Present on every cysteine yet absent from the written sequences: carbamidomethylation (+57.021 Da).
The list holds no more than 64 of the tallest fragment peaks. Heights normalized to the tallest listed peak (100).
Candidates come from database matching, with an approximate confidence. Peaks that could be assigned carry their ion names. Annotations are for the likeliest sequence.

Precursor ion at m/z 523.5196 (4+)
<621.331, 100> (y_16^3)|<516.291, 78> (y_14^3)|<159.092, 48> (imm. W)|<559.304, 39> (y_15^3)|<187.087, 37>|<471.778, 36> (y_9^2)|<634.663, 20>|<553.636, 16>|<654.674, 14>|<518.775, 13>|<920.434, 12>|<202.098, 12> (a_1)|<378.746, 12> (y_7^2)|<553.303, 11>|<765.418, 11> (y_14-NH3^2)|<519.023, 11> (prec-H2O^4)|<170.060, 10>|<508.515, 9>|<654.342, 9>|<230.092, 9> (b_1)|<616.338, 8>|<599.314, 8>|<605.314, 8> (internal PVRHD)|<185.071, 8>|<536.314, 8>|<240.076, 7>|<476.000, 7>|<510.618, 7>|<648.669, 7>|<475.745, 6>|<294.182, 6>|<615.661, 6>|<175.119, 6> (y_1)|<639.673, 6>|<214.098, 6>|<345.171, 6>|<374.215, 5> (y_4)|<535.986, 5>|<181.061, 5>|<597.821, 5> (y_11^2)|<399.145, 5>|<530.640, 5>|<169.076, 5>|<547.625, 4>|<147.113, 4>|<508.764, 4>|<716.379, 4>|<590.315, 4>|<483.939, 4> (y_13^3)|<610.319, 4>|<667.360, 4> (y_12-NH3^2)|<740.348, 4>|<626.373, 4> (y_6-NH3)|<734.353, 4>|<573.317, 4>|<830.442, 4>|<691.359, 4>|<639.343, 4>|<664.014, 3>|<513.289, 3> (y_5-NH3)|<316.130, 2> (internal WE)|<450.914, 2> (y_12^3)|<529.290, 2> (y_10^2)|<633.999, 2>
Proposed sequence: [Carbamyl]-WWEPVRHDGELLRGAAR - 0.99
Formula: C93H139N31O25
Calculated mass: 2090.0558 Da
From protein: Chromodomain-helicase-DNA-binding protein 8 (CHD8, Q9HCK8)

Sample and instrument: Derived from Homo sapiens. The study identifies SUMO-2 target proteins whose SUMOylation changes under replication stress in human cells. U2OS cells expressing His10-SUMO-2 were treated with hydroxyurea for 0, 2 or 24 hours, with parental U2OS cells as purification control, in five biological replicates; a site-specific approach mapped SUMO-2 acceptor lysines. Sample details: strain: U2OS; treatment: hydroxyurea; time: 2 h; extract: His10-SUMO-2 conjugate purification (denaturing). Protein cleavage by trypsin. The fragmentation method was HCD.